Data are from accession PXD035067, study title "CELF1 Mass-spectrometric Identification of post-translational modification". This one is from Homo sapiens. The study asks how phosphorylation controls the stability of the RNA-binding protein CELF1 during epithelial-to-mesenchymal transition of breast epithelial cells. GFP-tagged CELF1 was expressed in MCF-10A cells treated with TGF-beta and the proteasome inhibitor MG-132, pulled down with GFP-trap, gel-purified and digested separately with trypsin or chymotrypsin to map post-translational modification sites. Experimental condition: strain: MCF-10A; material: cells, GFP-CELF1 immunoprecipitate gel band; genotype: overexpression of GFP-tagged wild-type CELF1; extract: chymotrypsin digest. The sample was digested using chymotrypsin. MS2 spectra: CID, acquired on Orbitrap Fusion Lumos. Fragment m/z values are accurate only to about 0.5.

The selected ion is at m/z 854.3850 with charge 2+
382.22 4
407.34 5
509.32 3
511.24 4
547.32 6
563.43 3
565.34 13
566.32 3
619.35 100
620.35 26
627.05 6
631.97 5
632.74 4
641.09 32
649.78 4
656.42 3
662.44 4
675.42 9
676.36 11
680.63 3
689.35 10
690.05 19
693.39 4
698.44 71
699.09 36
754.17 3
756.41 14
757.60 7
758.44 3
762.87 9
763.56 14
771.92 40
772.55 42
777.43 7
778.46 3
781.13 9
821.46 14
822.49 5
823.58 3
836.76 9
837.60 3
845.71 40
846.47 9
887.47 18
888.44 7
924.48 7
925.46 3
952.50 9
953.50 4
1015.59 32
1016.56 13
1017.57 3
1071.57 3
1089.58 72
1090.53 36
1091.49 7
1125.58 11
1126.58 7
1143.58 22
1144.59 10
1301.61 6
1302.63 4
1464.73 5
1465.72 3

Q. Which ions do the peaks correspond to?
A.
* 565.34 = y(4)
* 693.39 = y(5)
* 821.46 = y(6)
* 952.50 = y(7)
* 1089.58 = y(8)
* 1301.61 = y(10)
* 1464.73 = y(11)
* 407.34 = b(3)
* 619.35 = b(5)
* 756.41 = b(6)
* 887.47 = b(7)
* 1015.59 = b(8)
* 1143.58 = b(9)
* 641.09 = b(10)++
* 698.44 = b(11)++
* 771.92 = b(12)++
* 547.32 = y(4)-H2O
* 675.42 = y(5)-H2O
* 676.36 = y(5)-NH3
* 1071.57 = y(8)-H2O
* 1125.58 = b(9)-H2O
* 845.71 = precursor-H2O++
* 566.32 = y(4) isotope
* 620.35 = b(5) isotope
* 757.60 = b(6) isotope
* 822.49 = y(6) isotope
* 888.44 = b(7) isotope
* 953.50 = y(7) isotope
* 1016.56 = b(8) isotope
* 1090.53 = y(8) isotope
* 1144.59 = b(9) isotope
* 1302.63 = y(10) isotope
* 1465.72 = y(11) isotope

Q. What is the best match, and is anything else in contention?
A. SRYPDHMKQHDFF (confidence 99%)

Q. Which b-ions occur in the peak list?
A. b3, b5, b6, b7, b8, b9, b10, b11 and b12.

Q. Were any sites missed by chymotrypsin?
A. 1 skipped, after F12.

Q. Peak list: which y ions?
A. y4, y5, y6, y7, y8, y10 and y11.

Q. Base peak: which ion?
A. The signal at m/z 619.35 is annotated b(5): the first 5 residues (SRYPD), charge 1+.